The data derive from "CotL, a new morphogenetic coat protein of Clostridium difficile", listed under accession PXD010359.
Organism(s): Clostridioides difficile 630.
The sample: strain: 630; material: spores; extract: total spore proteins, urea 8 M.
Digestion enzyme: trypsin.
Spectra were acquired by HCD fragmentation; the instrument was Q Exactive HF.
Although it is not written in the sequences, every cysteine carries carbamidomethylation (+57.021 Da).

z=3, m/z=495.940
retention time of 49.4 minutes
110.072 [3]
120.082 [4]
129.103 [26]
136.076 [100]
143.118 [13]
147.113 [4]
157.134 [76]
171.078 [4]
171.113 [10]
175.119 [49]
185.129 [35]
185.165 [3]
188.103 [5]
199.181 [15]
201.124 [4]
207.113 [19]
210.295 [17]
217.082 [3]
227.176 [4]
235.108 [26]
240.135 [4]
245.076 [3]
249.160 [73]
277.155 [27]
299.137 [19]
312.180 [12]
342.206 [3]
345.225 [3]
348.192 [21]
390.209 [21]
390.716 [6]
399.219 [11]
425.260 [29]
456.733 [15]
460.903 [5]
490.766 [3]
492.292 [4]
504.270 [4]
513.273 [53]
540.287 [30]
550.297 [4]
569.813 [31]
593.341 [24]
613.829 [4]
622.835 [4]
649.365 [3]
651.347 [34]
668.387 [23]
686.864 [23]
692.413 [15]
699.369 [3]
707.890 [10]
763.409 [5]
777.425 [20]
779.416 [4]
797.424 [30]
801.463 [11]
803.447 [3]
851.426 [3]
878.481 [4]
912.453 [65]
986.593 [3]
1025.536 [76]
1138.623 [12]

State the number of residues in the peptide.
The peptide has 12 residues.

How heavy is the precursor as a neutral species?
Computed: 1484.798 Da. Method: (m/z − 1.00728) × 3.

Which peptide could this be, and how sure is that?
LAYILN[Deamidated]EKDLHR
Est. probability: 99%

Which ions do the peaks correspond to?
imm H (110.072); imm Y (136.076); a2 (157.134); y1 (175.119); b2 (185.129); int. IL-CO (199.181); int. AY-CO (207.113); int. N[Deamidated]E-CO (217.082); int. IL (227.176); int. AY (235.108); int. N[Deamidated]E (245.076); int. YI-CO (249.160); int. YI (277.155); y2 (312.180); int. ILN[Deamidated] (342.206); b3 (348.192); y6-H2O²⁺ (390.209); y6²⁺ (399.219); y3 (425.260); y7²⁺ (456.733); y8-H2O²⁺ (504.270); y8²⁺ (513.273); y4 (540.287); y9²⁺ (569.813); y10²⁺ (651.347); y5 (668.387); y11²⁺ (686.864); y6-H2O (779.416); y6 (797.424); y7 (912.453); y8 (1025.536); y9 (1138.623)

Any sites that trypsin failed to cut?
1 altogether: after K8.